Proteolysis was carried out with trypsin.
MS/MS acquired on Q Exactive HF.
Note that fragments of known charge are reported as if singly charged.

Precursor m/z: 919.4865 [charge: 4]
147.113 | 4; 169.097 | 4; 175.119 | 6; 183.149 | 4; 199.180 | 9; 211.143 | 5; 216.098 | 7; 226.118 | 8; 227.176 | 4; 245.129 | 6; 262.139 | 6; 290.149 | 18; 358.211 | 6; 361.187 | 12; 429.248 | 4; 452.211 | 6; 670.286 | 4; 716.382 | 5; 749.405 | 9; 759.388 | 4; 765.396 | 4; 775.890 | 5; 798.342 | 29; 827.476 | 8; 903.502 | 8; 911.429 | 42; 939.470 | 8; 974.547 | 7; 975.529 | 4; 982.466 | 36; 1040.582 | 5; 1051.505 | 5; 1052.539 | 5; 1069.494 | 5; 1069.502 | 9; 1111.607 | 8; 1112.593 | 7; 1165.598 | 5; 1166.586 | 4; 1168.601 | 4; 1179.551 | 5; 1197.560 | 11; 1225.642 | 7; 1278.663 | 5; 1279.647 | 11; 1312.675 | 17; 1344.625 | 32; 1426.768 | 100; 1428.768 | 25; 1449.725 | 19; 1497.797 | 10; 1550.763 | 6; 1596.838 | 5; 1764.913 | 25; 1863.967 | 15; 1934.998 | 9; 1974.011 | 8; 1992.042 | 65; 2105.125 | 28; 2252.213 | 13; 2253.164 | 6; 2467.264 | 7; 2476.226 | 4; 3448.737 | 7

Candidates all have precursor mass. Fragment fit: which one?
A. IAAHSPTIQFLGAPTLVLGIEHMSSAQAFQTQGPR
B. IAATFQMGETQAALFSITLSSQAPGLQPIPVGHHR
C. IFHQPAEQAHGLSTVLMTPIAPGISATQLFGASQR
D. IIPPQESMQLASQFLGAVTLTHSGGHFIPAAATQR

D
For the b and y ions, the match counts are 1 for A, 2 for B, 5 for C and 19 for D.

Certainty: firm, 99%
Fragment matches:
- y1, 175.119
- a2, 199.180
- b2, 227.176
- internal-FIP, 358.211
- internal-FIPA, 429.248
- internal-PPQE, 452.211
- internal-PPQESM, 670.286
- y15++, 775.890
- y8, 827.476
- y9, 974.547
- y10, 1111.607
- y11, 1168.601
- y12, 1225.642
- b12-NH3, 1278.663
- y13, 1312.675
- y14, 1449.725
- y15, 1550.763
- y17, 1764.913
- y18, 1863.967
- y19, 1934.998
- y20-H2O, 1974.011
- y20, 1992.042
- y21, 2105.125
- y22, 2252.213
- y24, 2467.264
- y33, 3448.737